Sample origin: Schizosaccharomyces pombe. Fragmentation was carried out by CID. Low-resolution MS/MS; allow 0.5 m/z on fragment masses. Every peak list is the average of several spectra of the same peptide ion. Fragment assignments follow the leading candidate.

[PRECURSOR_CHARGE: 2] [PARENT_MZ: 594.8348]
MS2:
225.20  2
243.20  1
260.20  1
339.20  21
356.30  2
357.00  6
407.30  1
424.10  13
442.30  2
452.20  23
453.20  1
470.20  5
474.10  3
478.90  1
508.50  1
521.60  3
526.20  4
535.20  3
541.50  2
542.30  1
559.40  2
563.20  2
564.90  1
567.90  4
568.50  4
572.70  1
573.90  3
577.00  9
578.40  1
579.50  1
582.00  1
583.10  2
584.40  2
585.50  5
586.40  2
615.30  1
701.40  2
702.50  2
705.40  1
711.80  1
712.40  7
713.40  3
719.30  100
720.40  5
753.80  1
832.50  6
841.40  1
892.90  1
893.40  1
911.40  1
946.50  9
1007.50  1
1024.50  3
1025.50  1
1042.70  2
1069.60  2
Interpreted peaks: 339.20 is b3-18 | 357.00 is b3 | 452.20 is b4-18 | 470.20 is b4 | 719.30 is y6 | 720.40 is y6 M+1 | 832.50 is y7 | 946.50 is y8 | 1024.50 is b9-18
Candidate sequences:
1) ELNLPNTFLK (prob. 0.99)
Modified residues: none
Calculated mass: 1187.6550 Da
Cleavages seen: 3 of 9
Taxon: Schizosaccharomyces pombe
Order not fixed by the main ion series: E1-L2, P5-K10